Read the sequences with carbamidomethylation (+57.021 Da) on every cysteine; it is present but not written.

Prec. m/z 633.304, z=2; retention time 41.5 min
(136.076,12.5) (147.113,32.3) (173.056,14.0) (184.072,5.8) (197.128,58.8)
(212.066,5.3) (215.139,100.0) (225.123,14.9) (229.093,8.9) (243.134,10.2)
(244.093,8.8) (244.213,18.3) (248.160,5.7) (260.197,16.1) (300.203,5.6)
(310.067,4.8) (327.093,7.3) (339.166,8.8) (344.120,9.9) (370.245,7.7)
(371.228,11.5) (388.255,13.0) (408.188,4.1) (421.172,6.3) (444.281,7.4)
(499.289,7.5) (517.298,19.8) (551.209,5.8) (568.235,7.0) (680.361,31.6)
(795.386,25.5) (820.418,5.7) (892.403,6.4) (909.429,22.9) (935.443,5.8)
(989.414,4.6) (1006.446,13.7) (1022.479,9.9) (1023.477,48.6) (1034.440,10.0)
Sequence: EINNDYEQLK
Estimated probability: 0.99
Formula: C54H84N14O21 | Calculated monoisotopic mass: 1264.5935 Da | Bond coverage: 8 of 9 | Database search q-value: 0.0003 | Source protein: Aldose 1-epimerase (EHI_094090, A0A8U0WNW4) | Residues: 230-239 | Species: Entamoeba histolytica
Peaks accounted for:
136.076 → imm Y
147.113 → y1
215.139 → a2
225.123 → b2-H2O
229.093 → int NN
243.134 → b2
260.197 → y2
339.166 → b3-H2O
344.120 → int NND
370.245 → y3-H2O
371.228 → y3-NH3
388.255 → y3
421.172 → int YEQ
499.289 → y4-H2O
517.298 → y4
568.235 → b5-H2O
680.361 → y5
795.386 → y6
892.403 → y7-NH3
909.429 → y7
1006.446 → y8-NH3
1023.477 → y8

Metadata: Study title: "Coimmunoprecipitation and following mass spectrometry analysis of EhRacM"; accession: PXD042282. The sample originates from Entamoeba histolytica HM-1:IMSS. The proteins had been digested by trypsin. The instrument was Orbitrap Fusion Lumos.